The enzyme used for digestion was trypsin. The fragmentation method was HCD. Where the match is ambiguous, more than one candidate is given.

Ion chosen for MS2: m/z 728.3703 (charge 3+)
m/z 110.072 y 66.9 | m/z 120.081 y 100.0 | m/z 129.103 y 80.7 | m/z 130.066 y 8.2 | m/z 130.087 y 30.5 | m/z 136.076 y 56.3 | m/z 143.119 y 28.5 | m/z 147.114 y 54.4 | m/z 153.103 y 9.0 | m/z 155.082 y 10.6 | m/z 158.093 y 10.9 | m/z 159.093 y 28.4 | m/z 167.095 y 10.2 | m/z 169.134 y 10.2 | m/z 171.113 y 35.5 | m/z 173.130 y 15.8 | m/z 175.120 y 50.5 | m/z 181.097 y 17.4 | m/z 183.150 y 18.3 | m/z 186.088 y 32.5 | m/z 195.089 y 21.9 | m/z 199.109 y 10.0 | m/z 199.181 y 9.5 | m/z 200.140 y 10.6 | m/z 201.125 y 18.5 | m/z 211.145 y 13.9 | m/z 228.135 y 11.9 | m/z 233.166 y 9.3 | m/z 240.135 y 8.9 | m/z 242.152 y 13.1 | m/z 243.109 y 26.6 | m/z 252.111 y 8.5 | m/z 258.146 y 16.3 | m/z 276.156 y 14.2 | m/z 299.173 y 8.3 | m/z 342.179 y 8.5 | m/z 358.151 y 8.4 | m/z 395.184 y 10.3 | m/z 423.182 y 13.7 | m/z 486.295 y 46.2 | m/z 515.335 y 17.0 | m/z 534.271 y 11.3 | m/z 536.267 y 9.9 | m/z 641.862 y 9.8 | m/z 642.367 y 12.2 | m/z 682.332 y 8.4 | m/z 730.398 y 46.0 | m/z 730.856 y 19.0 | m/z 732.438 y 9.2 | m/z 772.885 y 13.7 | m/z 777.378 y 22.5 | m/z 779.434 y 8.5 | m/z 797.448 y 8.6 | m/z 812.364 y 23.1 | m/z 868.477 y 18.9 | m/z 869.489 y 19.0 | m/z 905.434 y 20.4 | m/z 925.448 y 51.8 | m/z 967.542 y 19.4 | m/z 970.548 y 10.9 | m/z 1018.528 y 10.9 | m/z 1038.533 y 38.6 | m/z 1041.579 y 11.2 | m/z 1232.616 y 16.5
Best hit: NAGVPTVPGSDGLLQSTEEGVR (good)
Modified residues: none
Elemental formula: C91H151N27O35
Share of listed intensity explained: 14%
Cleavages seen: 8 of 21
Residues the ladder does not order: N1-A2, P5-V7, P8-L13, S16-V21
Ions assigned: {"a2": 158.093, "y1": 175.120, "b2": 186.088, "b3": 243.109, "b4": 342.179, "y15^2": 772.885, "y7": 777.378, "y8": 905.434, "y9": 1018.528}